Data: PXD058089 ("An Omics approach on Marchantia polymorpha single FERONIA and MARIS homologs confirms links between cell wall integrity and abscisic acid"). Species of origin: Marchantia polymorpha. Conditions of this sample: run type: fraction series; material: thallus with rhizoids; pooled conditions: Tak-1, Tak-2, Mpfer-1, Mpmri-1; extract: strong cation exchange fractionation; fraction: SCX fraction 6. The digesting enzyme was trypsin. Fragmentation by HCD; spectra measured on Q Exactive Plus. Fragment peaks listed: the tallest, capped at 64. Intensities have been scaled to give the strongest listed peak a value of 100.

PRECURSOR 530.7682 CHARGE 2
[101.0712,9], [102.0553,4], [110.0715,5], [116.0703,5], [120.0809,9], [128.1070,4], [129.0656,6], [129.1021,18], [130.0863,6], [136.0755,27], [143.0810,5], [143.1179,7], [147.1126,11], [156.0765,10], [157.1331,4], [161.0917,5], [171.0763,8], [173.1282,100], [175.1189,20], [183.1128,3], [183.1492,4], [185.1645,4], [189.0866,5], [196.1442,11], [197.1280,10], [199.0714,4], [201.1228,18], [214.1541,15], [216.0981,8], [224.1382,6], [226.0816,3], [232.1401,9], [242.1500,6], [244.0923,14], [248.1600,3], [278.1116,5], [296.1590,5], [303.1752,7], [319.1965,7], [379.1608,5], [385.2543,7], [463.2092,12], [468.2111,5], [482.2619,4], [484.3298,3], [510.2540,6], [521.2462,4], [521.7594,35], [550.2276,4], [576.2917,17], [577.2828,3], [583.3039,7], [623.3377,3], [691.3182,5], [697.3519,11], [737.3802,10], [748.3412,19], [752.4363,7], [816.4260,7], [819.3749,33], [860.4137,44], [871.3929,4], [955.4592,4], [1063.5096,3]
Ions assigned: y(1) +R 175.12; y(2) +G 232.14; y(3) +A 303.18; y(4) +C[Carbamidomethyl] 463.21; y(5) +L 576.29; y(6) +D 691.32; y(7) +G 748.34; y(8) +A 819.37; b(2) +QL 242.15; b(2)-H2O 224.14; b(3)-NH3 296.16; b(5)-NH3 468.21; a(1) 101.07; a(2) 214.15; parent-H2O(2+) 521.76; int(AGD) 244.09
Matches: {"QLAGDLC[Carbamidomethyl]AGR": 0.90}
Mods: carbamidomethylation on C7
Calculated mass: 1059.5131 Da
Mass error: +8.2 ppm
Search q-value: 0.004
Order not shown by the fragments: Q1-L2